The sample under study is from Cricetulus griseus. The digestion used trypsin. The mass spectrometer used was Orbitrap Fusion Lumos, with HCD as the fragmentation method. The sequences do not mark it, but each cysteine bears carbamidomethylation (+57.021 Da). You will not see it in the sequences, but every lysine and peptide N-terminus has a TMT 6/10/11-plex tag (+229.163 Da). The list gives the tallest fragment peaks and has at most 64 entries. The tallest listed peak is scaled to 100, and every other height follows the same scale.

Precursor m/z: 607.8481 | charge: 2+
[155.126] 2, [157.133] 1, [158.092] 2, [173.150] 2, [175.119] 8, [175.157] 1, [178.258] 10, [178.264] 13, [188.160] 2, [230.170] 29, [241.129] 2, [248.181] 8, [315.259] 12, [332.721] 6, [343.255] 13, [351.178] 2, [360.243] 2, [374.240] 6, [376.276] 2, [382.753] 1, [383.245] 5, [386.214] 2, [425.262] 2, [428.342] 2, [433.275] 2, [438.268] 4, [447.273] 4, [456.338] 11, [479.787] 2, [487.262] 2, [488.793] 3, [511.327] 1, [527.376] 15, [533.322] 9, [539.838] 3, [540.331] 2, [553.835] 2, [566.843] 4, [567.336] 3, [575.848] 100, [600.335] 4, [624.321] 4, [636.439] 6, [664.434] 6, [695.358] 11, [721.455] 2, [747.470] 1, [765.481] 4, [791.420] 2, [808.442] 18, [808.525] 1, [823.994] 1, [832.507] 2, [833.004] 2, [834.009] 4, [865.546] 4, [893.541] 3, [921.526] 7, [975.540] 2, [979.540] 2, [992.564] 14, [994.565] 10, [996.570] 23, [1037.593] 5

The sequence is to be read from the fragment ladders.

The precursor ion (m/z 607.8481, charge 2+) has a neutral mass of 1213.682 Da.

Series: b; read from: N-terminus; start: a proton (1.007):
b1 343.255: +342.248 = L/I with the terminal +229.16
b2 456.338: +113.083 = L/I
b3 527.376: +71.038 = A
b4 664.434: +137.058 = H
b5 765.481: +101.047 = T
b6 893.541: +128.060 = Q
Last b ion to MH+ minus water: 303.14 = possibly M(+15.99) + R

From these steps alone: LLAHTQ<gap 303.14>. Any L could be I.

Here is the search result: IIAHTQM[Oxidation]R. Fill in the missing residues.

303.14 = M[Oxidation]R (calculated 303.137)
Whole peptide: calculated 1213.680 Da, measured 1213.682.

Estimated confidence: 99%
Fragment assignments:
y1-NH3: 158.092
y1: 175.119
whole tag: 230.170
a1: 315.259
b4++: 332.721
b1: 343.255
b5-H2O++: 374.240
b5++: 383.245
y3-CH4SO: 386.214
a2: 428.342
b6-H2O++: 438.268
b6++: 447.273
b2: 456.338
y4-CH4SO: 487.262
b3: 527.376
prec-CH4SO++: 575.848
y5-CH4SO: 624.321
a4: 636.439
b4: 664.434
y6-CH4SO: 695.358
b5-H2O: 747.470
b5: 765.481
y7-CH4SO: 808.442
a6: 865.546
b6: 893.541